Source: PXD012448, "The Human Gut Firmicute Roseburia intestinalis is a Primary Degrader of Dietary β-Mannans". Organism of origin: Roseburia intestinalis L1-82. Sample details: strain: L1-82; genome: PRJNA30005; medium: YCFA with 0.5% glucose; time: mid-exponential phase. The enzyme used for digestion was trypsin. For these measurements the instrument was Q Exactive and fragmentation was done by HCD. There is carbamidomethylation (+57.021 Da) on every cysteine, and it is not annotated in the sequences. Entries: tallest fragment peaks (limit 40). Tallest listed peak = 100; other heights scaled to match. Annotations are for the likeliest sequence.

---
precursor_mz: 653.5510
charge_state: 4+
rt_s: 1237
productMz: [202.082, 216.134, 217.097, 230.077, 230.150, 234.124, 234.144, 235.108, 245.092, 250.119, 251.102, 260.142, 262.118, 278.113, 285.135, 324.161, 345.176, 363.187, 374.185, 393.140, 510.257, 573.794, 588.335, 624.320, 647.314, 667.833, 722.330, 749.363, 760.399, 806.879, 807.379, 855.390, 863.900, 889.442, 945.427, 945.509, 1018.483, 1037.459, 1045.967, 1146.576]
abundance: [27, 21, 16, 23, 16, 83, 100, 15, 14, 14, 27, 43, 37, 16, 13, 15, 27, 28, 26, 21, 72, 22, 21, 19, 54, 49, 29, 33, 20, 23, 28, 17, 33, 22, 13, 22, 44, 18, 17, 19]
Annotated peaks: {"int(SN)": 202.08, "y2-H2O": 216.13, "int(FS-H2O)": 217.10, "int(ND)": 230.08, "int(TK)": 230.15, "int(NF-CO)": 234.12, "y2": 234.14, "int(FS)": 235.11, "int(NY-CO)": 250.12, "int(YS)": 251.10, "b2": 260.14, "int(NF)": 262.12, "int(NY)": 278.11, "int(HF)": 285.14, "y5²⁺": 324.16, "y3-H2O": 345.18, "y3": 363.19, "b3": 374.19, "int(YND)": 393.14, "y4": 510.26, "y9²⁺": 573.79, "y10²⁺": 624.32, "y5": 647.31, "y11²⁺": 667.83, "b6": 722.33, "y12²⁺": 749.36, "y6": 760.40, "y13²⁺": 806.88, "y13²⁺ iso1": 807.38, "y14-NH3²⁺": 855.39, "y14²⁺": 863.90, "y7": 889.44, "y15²⁺": 945.43, "y8": 1018.48, "y17-NH3²⁺": 1037.46, "y17²⁺": 1045.97, "y9": 1146.58}
Candidate: MKNFSNYNDYSTKEELHFESK, probability 0.99
PTMs: none; Chemical formula: C115H167N29O39S; Calculated mass: 2610.1697 Da; Bond coverage: 17 of 20; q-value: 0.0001; Measured neutral mass: 2610.175 Da